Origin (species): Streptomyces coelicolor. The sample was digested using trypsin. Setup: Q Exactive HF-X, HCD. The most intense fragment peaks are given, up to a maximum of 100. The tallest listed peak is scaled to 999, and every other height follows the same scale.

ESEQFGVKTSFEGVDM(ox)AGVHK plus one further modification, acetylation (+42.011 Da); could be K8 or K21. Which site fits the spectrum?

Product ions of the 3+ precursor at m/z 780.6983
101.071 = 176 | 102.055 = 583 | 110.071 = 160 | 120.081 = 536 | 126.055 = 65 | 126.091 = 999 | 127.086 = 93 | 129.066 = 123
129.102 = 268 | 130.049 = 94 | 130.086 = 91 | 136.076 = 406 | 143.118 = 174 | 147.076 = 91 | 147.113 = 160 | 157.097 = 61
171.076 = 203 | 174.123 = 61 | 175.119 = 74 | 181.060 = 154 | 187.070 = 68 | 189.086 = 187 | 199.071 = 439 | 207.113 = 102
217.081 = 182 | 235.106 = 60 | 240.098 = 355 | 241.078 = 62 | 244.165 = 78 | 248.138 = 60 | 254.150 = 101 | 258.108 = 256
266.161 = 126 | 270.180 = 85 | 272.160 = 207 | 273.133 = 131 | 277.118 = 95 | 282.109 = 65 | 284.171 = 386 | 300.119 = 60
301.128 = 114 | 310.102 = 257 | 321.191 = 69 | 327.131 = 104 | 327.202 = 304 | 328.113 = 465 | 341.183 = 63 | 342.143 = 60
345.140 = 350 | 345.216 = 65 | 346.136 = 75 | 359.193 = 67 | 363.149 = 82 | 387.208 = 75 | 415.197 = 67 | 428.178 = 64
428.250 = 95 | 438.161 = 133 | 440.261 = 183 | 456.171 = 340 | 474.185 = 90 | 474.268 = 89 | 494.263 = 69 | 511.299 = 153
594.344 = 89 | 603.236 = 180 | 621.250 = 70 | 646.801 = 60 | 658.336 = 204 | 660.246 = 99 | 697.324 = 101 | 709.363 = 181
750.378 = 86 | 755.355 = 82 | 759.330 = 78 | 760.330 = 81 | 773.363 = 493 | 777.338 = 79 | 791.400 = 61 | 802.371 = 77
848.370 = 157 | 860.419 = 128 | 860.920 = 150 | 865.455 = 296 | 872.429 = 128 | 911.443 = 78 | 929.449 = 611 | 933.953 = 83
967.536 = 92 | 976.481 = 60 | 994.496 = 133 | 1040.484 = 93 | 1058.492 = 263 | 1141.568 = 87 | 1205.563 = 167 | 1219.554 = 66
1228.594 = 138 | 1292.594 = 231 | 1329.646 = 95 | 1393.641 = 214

There is a fit between y2 at 284.171, y9 at 929.449 and y10 at 1058.492 and K8, and none between y2 at 284.171, y9 at 929.449 and y10 at 1058.492 and K21. The position is K8, as in ESEQFGVK(ac)TSFEGVDM(ox)AGVHK.

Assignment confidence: secure, 99%
Labelled peaks: imm(Q) = 101.07, a1 = 102.06, imm(H) = 110.07, imm(F) = 120.08, imm(K(ac)-17) = 126.09, internal AG = 129.07, y1-18 = 129.10, y1-17 = 130.09, imm(K(ac)) = 143.12, y1 = 147.11, internal GV = 157.10, internal EG = 187.07, a2 = 189.09, b2-18 = 199.07, internal SF-28 = 207.11, b2 = 217.08, internal SF = 235.11, internal EQ-18 = 240.10, internal K(ac)T-28 = 244.17, internal K(ac)T-18 = 254.15, internal EQ = 258.11, y2-18 = 266.16, internal VK(ac) = 270.18, internal K(ac)T = 272.16, internal FE = 277.12, y2 = 284.17, internal SEQ-18 = 327.13, internal GVK(ac) = 327.20, b3-18 = 328.11, internal K(ac)TS-18 = 341.18, internal SEQ = 345.14, internal K(ac)TS = 359.19, internal GVK(ac)T = 428.25, y4 = 440.26, b4-18 = 456.17, b4 = 474.19, internal FGVK(ac) = 474.27, y5 = 511.30, b5-18 = 603.24, b5 = 621.25, y12^2+ = 646.80, y6 = 658.34, y13^2+ = 697.32, y7-64 = 709.36, y7-18 = 755.36, b7-18 = 759.33, y7 = 773.36, b7 = 777.34, y16^2+ = 860.42, y16^2+ isotope = 860.92, y9-64 = 865.46, y8 = 872.43, y9-18 = 911.44, y9 = 929.45, y17^2+ = 933.95, y10-64 = 994.50, y10-18 = 1040.48, y10 = 1058.49, y11-64 = 1141.57, y11 = 1205.56, y12-64 = 1228.59, y12 = 1292.59, y13-64 = 1329.65, y13 = 1393.64